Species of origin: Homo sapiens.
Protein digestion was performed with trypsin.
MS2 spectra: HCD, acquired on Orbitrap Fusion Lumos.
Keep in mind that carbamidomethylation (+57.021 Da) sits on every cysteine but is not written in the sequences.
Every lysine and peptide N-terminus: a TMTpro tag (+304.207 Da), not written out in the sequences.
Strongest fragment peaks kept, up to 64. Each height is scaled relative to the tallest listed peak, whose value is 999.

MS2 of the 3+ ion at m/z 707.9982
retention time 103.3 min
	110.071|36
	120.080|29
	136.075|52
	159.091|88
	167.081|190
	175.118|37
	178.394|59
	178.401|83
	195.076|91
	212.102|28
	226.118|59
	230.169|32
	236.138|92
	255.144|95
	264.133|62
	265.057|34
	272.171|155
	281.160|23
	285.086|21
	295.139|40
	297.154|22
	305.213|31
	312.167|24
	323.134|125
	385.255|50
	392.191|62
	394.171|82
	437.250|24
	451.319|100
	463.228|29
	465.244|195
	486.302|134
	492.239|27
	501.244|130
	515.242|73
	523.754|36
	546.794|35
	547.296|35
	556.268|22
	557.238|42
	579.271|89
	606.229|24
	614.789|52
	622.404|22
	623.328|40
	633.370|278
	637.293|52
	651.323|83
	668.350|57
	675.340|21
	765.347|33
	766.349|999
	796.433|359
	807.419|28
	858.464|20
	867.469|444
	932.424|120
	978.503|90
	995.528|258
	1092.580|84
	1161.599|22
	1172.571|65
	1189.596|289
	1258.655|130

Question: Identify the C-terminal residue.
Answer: Residue: arginine (R).

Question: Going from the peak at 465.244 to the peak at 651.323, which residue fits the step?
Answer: Delta = 186.079; match: tryptophan (W) (residue mass 186.079).

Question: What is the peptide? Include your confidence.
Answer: CWDPS[+79.9663]PQAYFTLPR
Chance of being right: 99%

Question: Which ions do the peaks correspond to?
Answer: 120.080 is F immonium; 136.075 is Y immonium; 159.091 is W immonium; 175.118 is y(1); 226.118 is int PQ; 255.144 is y(2)-17; 265.057 is int PS[+79.9663]; 272.171 is y(2); 297.154 is int PQA; 305.213 is cleaved tag; 385.255 is y(3); 437.250 is a(1); 465.244 is b(1); 486.302 is y(4); 546.794 is y(9)^2+; 547.296 is y(9)^2+ iso1; 623.328 is a(2); 633.370 is y(5); 651.323 is b(2); 675.340 is parent-98^3+; 766.349 is b(3); 796.433 is y(6); 867.469 is y(7); 932.424 is b(5)-98; 978.503 is y(8)-17; 995.528 is y(8); 1092.580 is y(9); 1161.599 is y(10)-98; 1258.655 is y(11)-98

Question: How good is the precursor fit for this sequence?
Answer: The expected m/z is 707.9978, making the error +0.6 ppm.

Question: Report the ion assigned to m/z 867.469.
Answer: Ion y(7) is the peak at m/z 867.469: the last 7 residues (AYFTLPR), charge 1+.

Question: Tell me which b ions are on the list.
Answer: b1, b2 and b3.